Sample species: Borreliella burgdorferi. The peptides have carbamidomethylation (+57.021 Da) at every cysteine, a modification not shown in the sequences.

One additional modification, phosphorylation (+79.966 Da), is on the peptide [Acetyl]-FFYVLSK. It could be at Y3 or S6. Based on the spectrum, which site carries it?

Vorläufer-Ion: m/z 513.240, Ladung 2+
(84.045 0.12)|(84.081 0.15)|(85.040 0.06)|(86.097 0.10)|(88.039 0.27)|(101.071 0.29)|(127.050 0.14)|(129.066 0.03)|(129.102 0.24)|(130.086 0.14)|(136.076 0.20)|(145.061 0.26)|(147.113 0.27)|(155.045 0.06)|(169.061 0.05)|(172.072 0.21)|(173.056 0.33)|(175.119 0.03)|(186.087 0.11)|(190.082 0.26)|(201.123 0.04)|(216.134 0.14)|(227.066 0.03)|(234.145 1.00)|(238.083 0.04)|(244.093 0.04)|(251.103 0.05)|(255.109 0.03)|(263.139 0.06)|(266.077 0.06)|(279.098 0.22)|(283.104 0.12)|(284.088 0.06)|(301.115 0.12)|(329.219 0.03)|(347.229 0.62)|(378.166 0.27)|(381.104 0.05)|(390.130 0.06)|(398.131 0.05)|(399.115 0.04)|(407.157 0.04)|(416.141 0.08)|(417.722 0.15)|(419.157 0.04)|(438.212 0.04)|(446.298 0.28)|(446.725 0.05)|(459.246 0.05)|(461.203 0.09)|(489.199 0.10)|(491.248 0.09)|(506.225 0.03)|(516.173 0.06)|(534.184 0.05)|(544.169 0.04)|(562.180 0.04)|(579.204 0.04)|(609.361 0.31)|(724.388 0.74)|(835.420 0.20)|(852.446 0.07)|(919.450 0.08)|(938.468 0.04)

On the basis of y2 at 234.145, y3 at 347.229 and y4 at 446.298, the site that fits is Y3, not S6. The residue carrying it is Y3: [Acetyl]-FFY[Phospho]VLSK.

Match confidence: 99%
Fragment annotation:
147.113 y1
234.145 y2
347.229 y3
446.298 y4
129.102 y1-H2O
130.086 y1-NH3
216.134 y2-H2O
329.219 y3-H2O
562.180 b3-H2O
84.081 imm(K-NH3)
86.097 imm(L/I)
136.076 imm(Y)